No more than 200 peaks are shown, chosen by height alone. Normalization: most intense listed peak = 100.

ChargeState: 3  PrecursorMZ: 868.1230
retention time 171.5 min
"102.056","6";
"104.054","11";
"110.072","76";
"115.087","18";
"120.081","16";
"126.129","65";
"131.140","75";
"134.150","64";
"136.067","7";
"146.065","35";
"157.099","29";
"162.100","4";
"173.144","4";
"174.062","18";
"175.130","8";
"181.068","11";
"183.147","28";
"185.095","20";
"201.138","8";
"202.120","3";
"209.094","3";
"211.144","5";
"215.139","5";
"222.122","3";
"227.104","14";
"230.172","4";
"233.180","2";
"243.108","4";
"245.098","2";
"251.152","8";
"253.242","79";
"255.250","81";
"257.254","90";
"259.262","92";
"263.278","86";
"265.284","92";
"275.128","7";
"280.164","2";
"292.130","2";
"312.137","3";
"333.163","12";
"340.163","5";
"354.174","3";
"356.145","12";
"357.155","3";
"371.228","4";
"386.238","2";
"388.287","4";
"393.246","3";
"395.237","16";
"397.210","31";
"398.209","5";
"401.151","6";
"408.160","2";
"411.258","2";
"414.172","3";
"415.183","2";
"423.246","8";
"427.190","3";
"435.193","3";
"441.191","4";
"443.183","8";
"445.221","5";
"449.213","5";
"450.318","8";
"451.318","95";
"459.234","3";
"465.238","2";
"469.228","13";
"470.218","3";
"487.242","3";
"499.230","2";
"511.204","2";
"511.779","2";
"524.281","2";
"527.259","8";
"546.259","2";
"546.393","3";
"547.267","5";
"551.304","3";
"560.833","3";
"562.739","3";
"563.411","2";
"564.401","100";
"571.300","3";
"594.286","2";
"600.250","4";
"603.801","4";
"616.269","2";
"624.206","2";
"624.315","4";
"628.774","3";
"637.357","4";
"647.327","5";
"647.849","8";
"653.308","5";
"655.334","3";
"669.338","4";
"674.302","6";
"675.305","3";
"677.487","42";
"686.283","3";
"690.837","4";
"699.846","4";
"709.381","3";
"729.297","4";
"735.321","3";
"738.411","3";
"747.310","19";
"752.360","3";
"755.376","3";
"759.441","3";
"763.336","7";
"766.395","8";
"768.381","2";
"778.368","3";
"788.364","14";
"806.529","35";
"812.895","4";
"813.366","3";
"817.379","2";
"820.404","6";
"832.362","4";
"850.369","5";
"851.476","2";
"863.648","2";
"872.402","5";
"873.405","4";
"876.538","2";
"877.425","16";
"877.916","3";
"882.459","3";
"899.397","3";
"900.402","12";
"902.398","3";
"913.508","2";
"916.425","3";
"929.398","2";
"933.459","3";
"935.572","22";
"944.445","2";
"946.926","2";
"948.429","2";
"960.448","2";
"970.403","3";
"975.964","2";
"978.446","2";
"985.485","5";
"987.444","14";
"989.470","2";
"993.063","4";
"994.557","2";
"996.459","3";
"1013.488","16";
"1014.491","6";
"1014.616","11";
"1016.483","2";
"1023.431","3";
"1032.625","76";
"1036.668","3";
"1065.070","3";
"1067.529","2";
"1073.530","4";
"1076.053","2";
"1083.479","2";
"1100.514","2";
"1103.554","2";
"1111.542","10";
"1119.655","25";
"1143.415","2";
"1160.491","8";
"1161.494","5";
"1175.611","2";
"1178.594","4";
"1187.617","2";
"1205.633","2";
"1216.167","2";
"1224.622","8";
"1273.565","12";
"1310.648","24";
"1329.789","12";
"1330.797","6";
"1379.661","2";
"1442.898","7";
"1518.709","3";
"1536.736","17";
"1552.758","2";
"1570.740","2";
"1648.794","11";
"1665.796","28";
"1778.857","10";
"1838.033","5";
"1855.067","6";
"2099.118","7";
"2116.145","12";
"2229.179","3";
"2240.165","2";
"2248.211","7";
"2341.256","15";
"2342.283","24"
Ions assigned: 451.318 y1 +K[TMTpro] | 564.401 y2 +L | 677.487 y3 +L | 806.529 y4 +E | 935.572 y5 +E | 1032.625 y6 +P | 1119.655 y7 +S | 1329.789 y9 +PL | 1442.898 y10 +L | 2342.283 y17 | 600.250 b5 | 747.310 b6 +F | 1023.431 b8 +EF | 1160.491 b9 +H | 1273.565 b10 +L | 1570.740 b13 +PLS | 546.393 y2-18 | 1014.616 y6-18 | 1838.033 y13-18 | 993.063 y14-18^2 | 2099.118 y15-18 | 729.297 b6-18 | 628.774 b10-17^2 | 1067.529 b18-18^2 | 146.065 a1 | 340.163 int. PQN | 356.145 int. PEE | 411.258 int. LPLS | 427.190 int. SPQN | 469.228 int. PEEL | 527.259 int. EFHL | 616.269 int. PQNFE | 763.336 int. PQNFEF | 102.056 Imm-E | 104.054 Imm-M | 110.072 Imm-H | 120.081 Imm-F | 126.129 reporter | 131.140 reporter | 134.150 reporter | 1161.494 b9 13C | 1330.797 y9 13C
First choice: [Acetyl]-MSPQNFEFHLPLSPEELLK[TMTpro]
Assignment confidence: secure
Alternative assignments: nothing close
Precursor error: -0.1 ppm; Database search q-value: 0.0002; From protein: Condensin complex subunit 1 (Ncapd2, G3GUM5); Organism: Cricetulus griseus

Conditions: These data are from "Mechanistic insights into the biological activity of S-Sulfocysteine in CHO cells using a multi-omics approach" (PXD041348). Taxon: Cricetulus griseus. The proteins underwent trypsin digestion. Instrument = timsTOF Pro.